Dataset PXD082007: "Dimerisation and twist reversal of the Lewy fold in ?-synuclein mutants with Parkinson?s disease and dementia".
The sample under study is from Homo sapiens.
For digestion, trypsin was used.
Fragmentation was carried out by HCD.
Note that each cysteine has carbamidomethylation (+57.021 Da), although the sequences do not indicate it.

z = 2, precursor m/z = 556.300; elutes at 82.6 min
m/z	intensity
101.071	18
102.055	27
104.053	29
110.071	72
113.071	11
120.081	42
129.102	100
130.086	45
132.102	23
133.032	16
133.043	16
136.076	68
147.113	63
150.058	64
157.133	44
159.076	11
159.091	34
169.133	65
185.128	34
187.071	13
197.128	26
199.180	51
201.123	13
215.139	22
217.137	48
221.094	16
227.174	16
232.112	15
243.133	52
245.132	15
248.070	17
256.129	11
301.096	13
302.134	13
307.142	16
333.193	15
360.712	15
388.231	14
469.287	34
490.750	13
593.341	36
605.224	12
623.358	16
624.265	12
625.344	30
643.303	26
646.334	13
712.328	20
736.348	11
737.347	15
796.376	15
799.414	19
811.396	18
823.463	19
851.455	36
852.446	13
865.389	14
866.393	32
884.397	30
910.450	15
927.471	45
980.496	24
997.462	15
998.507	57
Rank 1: IAQRPGPMEL (99%)
Mods: none; Chemical formula: C48H82N14O14S; Intensity explained: 29%; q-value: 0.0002; Order not fixed by the main ion series: P5-G6
Ion assignments:
* 101.071 = Imm-Q
* 102.055 = Imm-E
* 104.053 = Imm-M
* 132.102 = y1
* 157.133 = a2
* 185.128 = b2
* 243.133 = y2-H2O
* 360.712 = b7 2+
* 469.287 = b4
* 490.750 = b9 2+
* 623.358 = b6
* 799.414 = y7
* 823.463 = a8
* 851.455 = b8
* 910.450 = y8-NH3
* 927.471 = y8
* 980.496 = b9
* 998.507 = y9